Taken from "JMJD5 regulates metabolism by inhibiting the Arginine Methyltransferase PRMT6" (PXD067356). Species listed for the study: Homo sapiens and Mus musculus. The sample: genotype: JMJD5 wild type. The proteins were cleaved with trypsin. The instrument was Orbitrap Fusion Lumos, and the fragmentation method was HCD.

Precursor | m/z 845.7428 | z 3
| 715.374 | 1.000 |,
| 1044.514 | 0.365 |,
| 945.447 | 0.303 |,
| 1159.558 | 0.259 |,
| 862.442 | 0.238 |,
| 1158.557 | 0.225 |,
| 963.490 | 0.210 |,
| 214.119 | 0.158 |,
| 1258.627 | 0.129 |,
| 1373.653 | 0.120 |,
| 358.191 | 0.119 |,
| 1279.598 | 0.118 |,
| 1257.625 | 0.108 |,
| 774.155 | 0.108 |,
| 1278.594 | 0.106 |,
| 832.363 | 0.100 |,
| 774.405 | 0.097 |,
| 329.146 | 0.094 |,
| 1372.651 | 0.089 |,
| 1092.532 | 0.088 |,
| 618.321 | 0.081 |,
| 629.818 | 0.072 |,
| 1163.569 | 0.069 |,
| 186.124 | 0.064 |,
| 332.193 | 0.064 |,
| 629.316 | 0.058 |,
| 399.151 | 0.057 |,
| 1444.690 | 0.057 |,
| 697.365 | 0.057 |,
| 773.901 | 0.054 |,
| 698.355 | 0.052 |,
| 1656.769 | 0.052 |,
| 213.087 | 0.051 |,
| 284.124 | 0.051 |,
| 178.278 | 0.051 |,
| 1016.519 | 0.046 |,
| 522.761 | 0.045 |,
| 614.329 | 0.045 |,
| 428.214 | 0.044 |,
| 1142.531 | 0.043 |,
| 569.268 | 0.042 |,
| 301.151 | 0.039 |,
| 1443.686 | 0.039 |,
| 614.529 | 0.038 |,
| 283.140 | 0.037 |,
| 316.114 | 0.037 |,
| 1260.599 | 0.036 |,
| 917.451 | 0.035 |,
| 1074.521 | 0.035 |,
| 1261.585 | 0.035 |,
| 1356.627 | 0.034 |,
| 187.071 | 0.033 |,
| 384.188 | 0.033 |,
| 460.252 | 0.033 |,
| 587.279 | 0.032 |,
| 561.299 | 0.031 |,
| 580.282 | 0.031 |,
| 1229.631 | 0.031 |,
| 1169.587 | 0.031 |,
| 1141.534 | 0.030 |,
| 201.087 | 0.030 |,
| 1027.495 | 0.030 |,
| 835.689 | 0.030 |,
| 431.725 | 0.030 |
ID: [Carbamyl]-GLSMDRELVNVDAETFPGTQGQK, 0.85
Formula: C106H171N31O39S | Calculated mass: 2534.2071 Da | Precursor mass error: -0.2 ppm | Matched intensity: 84% | Bond coverage: 16 of 22 | Protein's organism: Homo sapiens | Order not shown by the fragments: G1-L2, M4-E7, G21-K23
Peak labels: a2 = 186.124; DA internal = 187.071; AE internal = 201.087; b2 = 214.119; b3-H2O = 283.140; b3 = 301.151; DAE internal = 316.114; NVD internal = 329.146; y3 = 332.193; y7²⁺ = 358.191; PGTQ internal = 384.188; VNVD internal = 428.214; y8²⁺ = 431.725; y4 = 460.252; b9²⁺ = 522.761; y5 = 561.299; PGTQGQ internal = 569.268; y6 = 618.321; b11²⁺ = 629.316; b11²⁺ isotope = 629.818; y7-H2O = 697.365; y7 = 715.374; b7 = 832.363; y8 = 862.442; a8 = 917.451; b8 = 945.447; y9 = 963.490; a9 = 1016.519; b9-NH3 = 1027.495; b9 = 1044.514; y10-H2O = 1074.521; y10 = 1092.532; b10-NH3 = 1141.534; b10 = 1158.557; b10 isotope = 1159.558; y11 = 1163.569; a11 = 1229.631; b11 = 1257.625; b11 isotope = 1258.627; y12 = 1278.594; y12 isotope = 1279.598; b12 = 1372.651; b12 isotope = 1373.653; b13 = 1443.686; b13 isotope = 1444.690